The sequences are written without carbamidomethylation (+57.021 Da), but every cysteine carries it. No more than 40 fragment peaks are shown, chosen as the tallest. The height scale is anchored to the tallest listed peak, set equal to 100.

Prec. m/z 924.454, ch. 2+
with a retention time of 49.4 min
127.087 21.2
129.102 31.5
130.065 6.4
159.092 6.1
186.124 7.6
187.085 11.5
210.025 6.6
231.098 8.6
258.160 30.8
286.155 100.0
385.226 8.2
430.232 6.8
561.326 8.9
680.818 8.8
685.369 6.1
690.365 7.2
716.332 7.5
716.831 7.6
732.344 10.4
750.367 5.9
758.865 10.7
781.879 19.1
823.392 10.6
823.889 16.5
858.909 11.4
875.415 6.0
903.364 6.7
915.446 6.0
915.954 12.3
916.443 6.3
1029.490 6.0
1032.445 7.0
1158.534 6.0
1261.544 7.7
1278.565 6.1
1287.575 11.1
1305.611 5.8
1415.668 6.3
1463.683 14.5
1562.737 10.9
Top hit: VWVGKDSQEEEKTEAL [0.99]
PTMs: none; Theoretical neutral mass: 1846.8949 Da; Matched intensity: 72%; Cleavages seen: 11 of 15
Annotated peaks: {"immonium W": 159.092, "internal GK": 186.124, "internal TE": 231.098, "a2": 258.160, "b2": 286.155, "b3": 385.226, "y5": 561.326, "b6": 685.369, "y6": 690.365, "y13(2+)": 732.344, "b13-NH3(2+)": 750.367, "b13(2+)": 758.865, "y14(2+)": 781.879, "b14(2+)": 823.392, "b14(2+) iso1": 823.889, "b15(2+)": 858.909, "p-H2O(2+)": 915.446, "p-NH3(2+)": 915.954, "b9": 1029.490, "b10": 1158.534, "y11-NH3": 1261.544, "y11": 1278.565, "b11": 1287.575, "b12": 1415.668, "y13": 1463.683, "y14": 1562.737}

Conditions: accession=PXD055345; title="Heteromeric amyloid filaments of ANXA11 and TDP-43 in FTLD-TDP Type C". Material from Homo sapiens was analysed. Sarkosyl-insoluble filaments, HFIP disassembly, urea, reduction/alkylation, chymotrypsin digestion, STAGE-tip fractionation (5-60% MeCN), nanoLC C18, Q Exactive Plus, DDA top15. Experimental condition: material: prefrontal cortex, sarkosyl-insoluble filament extract; clinical group: FTLD-TDP type C; extract: sarkosyl-insoluble, chymotrypsin digest; fraction: 1. The enzyme used for digestion was chymotrypsin. Run on Q Exactive Plus, fragmented with HCD.